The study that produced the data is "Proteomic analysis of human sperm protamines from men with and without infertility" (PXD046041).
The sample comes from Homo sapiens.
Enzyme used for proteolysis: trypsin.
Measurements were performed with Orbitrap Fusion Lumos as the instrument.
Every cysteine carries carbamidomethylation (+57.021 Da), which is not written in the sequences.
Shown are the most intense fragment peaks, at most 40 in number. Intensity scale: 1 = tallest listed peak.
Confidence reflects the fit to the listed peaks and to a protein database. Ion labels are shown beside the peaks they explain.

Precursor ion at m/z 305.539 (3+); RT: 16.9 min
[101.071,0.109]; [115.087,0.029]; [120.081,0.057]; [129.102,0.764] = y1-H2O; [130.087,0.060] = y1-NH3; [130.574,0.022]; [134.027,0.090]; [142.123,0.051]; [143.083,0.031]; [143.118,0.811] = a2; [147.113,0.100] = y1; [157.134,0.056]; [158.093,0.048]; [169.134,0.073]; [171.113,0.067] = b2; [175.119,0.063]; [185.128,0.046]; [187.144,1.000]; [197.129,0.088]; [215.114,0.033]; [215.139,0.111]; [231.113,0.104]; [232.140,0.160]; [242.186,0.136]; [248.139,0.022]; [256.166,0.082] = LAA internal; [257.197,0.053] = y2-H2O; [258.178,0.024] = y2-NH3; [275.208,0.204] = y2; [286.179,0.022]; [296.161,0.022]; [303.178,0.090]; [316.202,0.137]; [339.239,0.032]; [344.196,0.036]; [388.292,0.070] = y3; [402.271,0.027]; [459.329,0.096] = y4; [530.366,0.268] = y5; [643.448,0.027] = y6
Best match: GLTLAALKK
Match confidence: near certain
Molecular formula: C42H79N11O11 | Theoretical neutral mass: 913.5961 Da | Intensity explained: 49% | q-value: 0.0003 | Species: Homo sapiens | Precursor neutral mass: 913.595 Da